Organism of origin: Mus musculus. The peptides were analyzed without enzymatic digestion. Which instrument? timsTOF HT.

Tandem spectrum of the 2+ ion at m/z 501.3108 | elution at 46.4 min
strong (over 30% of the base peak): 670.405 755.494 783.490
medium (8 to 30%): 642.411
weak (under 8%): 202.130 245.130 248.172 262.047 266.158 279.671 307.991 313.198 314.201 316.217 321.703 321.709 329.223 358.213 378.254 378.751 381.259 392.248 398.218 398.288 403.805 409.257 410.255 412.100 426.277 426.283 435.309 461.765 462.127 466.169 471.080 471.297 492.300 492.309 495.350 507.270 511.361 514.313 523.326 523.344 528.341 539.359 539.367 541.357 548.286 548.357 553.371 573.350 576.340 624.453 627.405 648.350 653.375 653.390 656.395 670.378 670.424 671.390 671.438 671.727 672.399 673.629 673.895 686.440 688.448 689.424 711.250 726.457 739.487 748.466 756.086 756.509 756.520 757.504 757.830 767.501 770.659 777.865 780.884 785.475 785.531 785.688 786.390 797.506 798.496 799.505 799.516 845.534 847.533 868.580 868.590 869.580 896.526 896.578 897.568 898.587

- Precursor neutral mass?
  A neutral mass of 1000.607 Da follows from (m/z − 1.00728) × 2.

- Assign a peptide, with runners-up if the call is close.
  #1 GVRIPFLLS (confident, 99%)

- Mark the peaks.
  576.340 [y5] | 689.424 [y6] | 313.198 [b3] | 426.283 [b4] | 670.405 [b6] | 783.490 [b7] | 392.248 [b7(2+)] | 896.578 [b8] | 409.257 [b4-NH3] | 653.375 [b6-NH3] | 398.288 [a4] | 642.411 [a6] | 755.494 [a7] | 868.580 [a8] | 492.309 [p-H2O(2+)] | 245.130 [internal-PF] | 358.213 [internal-IPF] | 471.297 [internal-IPFL] | 514.313 [internal-RIPF]

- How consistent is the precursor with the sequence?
  The deviation from the calculated m/z of 501.3108 is +0.1 ppm.

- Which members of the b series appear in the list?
  b3, b4, b6, b7 and b8.

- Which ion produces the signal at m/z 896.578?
  m/z 896.578 is identified as b8, representing the first 8 residues (GVRIPFLL), charge 1+.